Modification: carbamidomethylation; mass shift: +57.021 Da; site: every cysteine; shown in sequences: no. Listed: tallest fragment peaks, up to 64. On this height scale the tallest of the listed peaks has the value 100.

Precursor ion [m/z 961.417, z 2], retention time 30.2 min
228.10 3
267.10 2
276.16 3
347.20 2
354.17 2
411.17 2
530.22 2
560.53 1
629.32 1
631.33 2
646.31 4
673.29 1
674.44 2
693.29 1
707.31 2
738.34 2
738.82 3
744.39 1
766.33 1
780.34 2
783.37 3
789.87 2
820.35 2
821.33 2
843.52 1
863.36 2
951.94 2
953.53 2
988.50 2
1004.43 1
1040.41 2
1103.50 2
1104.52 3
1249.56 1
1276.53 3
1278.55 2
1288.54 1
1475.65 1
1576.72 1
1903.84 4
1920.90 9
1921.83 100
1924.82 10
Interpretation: SGGSGTPEFMSTHPSDATR
ID confidence: high, 90%
Modifications: none
Calculated monoisotopic mass: 1920.8272 Da
Bond coverage: 8 of 18
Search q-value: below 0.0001
Protein match: Peptidase family M48 (SAMN05444388_115108, A0A1M5V2M0)
Location: 229-247
Organism: Flavobacterium johnsoniae
Assigned peaks: 276.16 y2; 347.20 y3; 646.31 y6; 673.29 b8; 738.34 y13^2; 780.34 y14-NH3^2; 783.37 y7; 820.35 b9; 1249.56 y11; 1276.53 b13; 1475.65 y13; 1576.72 y14; 1921.83 p

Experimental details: The material is from Flavobacterium johnsoniae. Recorded for this sample: medium: CYE medium. The peptides result from digestion with trypsin. MS instrument: timsTOF Pro.